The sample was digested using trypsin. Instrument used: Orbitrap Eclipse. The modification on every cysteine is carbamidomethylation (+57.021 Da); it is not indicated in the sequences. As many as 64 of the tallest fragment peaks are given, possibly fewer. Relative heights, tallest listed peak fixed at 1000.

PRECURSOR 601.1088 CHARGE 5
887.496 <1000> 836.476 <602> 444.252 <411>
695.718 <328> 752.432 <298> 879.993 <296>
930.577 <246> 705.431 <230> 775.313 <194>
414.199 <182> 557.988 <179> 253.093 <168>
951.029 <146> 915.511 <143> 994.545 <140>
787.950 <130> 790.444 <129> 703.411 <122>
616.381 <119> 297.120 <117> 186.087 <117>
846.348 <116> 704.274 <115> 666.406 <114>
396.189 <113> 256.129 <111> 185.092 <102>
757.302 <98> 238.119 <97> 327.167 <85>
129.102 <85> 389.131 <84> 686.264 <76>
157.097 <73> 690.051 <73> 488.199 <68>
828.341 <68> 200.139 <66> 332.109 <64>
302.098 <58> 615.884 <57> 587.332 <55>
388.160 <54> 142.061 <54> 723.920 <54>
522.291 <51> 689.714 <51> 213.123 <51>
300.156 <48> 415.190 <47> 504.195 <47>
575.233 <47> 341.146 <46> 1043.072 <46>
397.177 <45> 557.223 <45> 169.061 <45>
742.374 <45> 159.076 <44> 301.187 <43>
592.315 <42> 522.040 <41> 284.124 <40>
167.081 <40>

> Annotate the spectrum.
y3 301.19, y7 705.43, y9 930.58, y12 2+ 615.88, y13 2+ 666.41, y14 2+ 723.92, y15 2+ 752.43, y16 2+ 787.95, y17 2+ 836.48, y17 3+ 557.99, y18 2+ 879.99, y19 2+ 915.51, y20 2+ 951.03, y21 2+ 994.55, y22 2+ 1043.07, y22 3+ 695.72, b2 159.08, b5 504.20, b6 575.23, b7 704.27, b8 775.31, b9 846.35, y1-H2O 129.10, b6-H2O 557.22, b7-H2O 686.26, b8-H2O 757.30, b9-H2O 828.34, PS-CO internal 157.10, PS-H2O internal 167.08, PS internal 185.09, APS-H2O internal 238.12, APS internal 256.13, AAPS internal 327.17, SED internal 332.11, PAGD internal 341.15, PSAAS internal 414.20

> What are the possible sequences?
- ASEDTAEAAAPSAASPAGDTATKPKPPPIGPK	99%

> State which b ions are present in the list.
b2, b5, b6, b7, b8 and b9.